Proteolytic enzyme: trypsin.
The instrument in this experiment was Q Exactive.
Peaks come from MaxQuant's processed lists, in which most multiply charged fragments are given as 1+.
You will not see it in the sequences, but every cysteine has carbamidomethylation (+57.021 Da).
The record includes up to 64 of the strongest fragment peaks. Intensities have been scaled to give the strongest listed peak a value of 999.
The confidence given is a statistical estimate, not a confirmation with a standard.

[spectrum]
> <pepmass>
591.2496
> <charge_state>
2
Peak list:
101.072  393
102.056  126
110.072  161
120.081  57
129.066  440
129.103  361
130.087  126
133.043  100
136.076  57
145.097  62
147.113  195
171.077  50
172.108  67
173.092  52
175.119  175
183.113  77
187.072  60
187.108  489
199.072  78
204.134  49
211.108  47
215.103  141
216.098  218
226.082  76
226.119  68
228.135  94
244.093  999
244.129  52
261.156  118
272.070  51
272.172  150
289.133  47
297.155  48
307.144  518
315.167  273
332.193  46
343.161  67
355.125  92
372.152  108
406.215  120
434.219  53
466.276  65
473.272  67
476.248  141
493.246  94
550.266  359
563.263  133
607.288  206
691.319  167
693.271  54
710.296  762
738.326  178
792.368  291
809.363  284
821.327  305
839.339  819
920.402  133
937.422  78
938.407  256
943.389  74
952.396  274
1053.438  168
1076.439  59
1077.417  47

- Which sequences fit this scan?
  GADVECGSVCK (confidence 99%)

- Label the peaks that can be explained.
    244.093 b3
  839.339 y7
  710.296 y6
  307.144 y2
  187.108 int. SV
  129.066 b2
  101.072 a2
  129.103 y1-18
  550.266 y5
  821.327 y7-18
  315.167 a4
  938.407 y8
  216.098 a3
  147.113 y1
  1053.438 y9
  215.103 int. DV
  920.402 y8-18
  130.087 y1-17
  102.056 E immonium
  406.215 y3
  133.043 C(cam) immonium
  493.246 y4
  226.082 b3-18
  226.119 int. GSV-18
  343.161 b4
  187.072 int. AD
  693.271 y6-17
  244.129 int. GSV
  289.133 y2-18

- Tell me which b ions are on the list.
  b2, b3 and b4.

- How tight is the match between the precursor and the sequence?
  Theoretical m/z 591.2499; mass error -0.5 ppm.